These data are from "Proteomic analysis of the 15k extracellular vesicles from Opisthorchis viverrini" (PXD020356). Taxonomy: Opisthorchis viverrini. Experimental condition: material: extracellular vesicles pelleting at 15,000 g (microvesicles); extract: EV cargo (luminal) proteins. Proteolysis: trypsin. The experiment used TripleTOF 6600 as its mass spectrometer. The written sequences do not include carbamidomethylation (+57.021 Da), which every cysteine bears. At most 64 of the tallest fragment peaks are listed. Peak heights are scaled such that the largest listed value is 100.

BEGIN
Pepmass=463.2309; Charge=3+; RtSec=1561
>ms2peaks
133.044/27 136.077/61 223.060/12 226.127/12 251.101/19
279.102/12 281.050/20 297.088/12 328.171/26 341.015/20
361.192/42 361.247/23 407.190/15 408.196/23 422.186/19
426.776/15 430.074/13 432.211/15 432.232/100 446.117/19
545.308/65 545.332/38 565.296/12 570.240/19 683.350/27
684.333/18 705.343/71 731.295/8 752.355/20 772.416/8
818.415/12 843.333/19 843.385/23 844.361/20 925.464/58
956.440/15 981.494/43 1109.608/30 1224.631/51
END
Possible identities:
- YDKYICLAWR - 0.99
Error: -3.3 ppm
Bonds covered: 8 of 9
Protein's organism: Opisthorchis viverrini
Observed mass: 1386.671 Da
Assigned peaks: y3 at 432.232 | y5 at 705.343 | y4 at 545.308 | imm. Y at 136.077 | y9 at 1224.631 | y7 at 981.494 | y2 at 361.192 | y8 at 1109.608 | imm. C(cam) at 133.044 | b5 at 683.350 | b6 at 843.385 | a2 at 251.101 | b6²⁺ at 422.186 | b3 at 407.190 | b7 at 956.440 | y6 at 818.415 | b2 at 279.102